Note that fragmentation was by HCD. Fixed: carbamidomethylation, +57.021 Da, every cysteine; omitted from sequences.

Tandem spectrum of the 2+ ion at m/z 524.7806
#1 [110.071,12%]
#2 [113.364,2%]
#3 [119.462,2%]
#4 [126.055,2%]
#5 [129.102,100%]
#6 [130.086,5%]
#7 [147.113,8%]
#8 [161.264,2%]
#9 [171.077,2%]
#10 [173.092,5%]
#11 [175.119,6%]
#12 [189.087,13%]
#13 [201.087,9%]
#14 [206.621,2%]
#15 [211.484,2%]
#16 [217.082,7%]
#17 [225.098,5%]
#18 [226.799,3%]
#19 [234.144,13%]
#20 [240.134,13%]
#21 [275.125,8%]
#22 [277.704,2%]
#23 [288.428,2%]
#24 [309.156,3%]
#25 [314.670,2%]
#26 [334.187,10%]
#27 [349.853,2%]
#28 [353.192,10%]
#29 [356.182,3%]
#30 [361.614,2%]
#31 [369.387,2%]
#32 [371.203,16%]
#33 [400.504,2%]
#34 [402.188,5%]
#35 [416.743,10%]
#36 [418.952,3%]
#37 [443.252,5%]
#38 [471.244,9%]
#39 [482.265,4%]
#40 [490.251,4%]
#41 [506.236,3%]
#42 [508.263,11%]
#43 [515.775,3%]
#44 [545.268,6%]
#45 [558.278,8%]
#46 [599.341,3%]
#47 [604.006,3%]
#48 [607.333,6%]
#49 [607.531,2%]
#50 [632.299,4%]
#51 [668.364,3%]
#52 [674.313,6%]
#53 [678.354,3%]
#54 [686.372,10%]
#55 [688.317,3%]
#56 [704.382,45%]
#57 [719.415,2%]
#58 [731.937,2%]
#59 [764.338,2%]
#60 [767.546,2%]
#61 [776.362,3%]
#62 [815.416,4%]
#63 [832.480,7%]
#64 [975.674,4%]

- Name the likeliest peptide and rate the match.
  1) SEKPVHHSK (0.99)

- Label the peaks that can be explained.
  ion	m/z
immonium H	110.071
y1-H2O	129.102
y1-NH3	130.086
y1	147.113
a2	189.087
b2	217.082
internal HS	225.098
y2	234.144
internal HH	275.125
internal PVH	334.187
y3-H2O	353.192
y3	371.203
y7^2	416.743
internal PVHH	471.244
y4-H2O	490.251
y4	508.263
p-H2O^2	515.775
internal PVHHS	558.278
y5	607.333
b6	678.354
y6-H2O	686.372
y6	704.382
b7	815.416
y7	832.480

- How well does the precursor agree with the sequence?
  m/z calculated: 524.7803. Resulting error: +0.5 ppm.

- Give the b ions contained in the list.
  b2, b6 and b7.